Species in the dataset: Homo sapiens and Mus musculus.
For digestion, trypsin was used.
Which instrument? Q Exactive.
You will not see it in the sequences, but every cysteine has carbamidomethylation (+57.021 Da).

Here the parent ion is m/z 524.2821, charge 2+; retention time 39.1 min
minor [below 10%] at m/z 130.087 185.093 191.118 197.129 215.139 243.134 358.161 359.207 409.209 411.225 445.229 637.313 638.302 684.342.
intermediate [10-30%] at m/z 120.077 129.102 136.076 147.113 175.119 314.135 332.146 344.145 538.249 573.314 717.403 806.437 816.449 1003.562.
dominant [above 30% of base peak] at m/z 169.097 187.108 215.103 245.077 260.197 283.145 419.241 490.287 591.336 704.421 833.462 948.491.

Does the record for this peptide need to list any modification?
No, there is none to report.

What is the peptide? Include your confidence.
VDELTTEIK, near certain

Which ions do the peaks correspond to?
y1 (147.113), y2 (260.197), y4 (490.287), y5 (591.336), y6 (704.421), y7 (833.462), y8 (948.491), b2 (215.103), b3 (344.145), y1-H2O (129.102), y1-NH3 (130.087), a2 (187.108), int LT-H2O (197.129), int LT (215.139), int EL (243.134), int DE (245.077), int TTE-H2O (314.135), int TTE (332.146), int DEL (358.161), int ELTT (445.229)

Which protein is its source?
Centromere protein F (CENPF, P49454, Homo sapiens), residues 2836 to 2844.

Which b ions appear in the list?
b2 and b3.